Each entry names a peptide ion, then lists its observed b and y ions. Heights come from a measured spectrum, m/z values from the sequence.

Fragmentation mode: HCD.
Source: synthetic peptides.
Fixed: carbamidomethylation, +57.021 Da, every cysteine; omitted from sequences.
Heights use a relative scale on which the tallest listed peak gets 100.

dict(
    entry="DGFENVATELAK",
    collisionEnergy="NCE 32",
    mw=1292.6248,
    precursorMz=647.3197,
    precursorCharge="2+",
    mass=[147.113,173.056,218.150,320.124,331.234,449.167,460.277,561.324,563.210,632.361,662.278,731.430,845.473,974.515,1121.584],
    rel_int=[10,7,19,27,18,9,12,27,6,100,9,27,46,36,2],
    ion=["y(1)+","b(2)+","y(2)+","b(3)+","y(3)+","b(4)+","y(4)+","y(5)+","b(5)+","y(6)+","b(6)+","y(7)+","y(8)+","y(9)+","y(10)+"]
)

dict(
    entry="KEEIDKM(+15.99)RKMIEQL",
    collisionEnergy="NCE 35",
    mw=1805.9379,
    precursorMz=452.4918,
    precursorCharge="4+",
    mass=[132.102,258.145,260.160,308.153,387.187,392.213,435.893,473.588,474.260,500.271,516.602,517.274,523.769,559.288,615.298,653.336,654.344,709.878,743.393,774.400],
    rel_int=[100,8,2,12,28,4,3,18,19,12,28,19,7,8,19,7,7,15,8,16],
    ion=["y(1)+","b(2)+","y(2)+","b(5)++","b(3)+","b(9)+++","b(10)+++","b(11)+++","y(11)+++","b(4)+","b(12)+++","y(12)+++","b(8)++","b(13)+++","b(5)+","b(10)++","y(10)++","b(11)++","b(6)+","b(12)++"]
)

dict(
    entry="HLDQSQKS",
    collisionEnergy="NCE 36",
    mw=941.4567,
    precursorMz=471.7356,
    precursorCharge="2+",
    mass=[106.050,234.145,251.150,366.177,494.236,581.268,692.321,709.326,805.405],
    rel_int=[26,36,100,44,39,31,19,14,11],
    ion=["y(1)+","y(2)+","b(2)+","b(3)+","b(4)+","b(5)+","y(6)+","b(6)+","y(7)+"]
)

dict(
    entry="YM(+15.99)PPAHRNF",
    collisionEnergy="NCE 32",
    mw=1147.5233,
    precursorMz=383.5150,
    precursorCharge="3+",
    mass=[166.086,287.148,311.106,322.667,371.193,419.720,436.230,493.237,573.289,644.326,741.379,838.432],
    rel_int=[8,11,7,6,56,47,11,3,29,31,100,5],
    ion=["y(1)+","y(4)++","b(2)+","y(5)++","y(6)++","y(7)++","y(3)+","y(8)++","y(4)+","y(5)+","y(6)+","y(7)+"]
)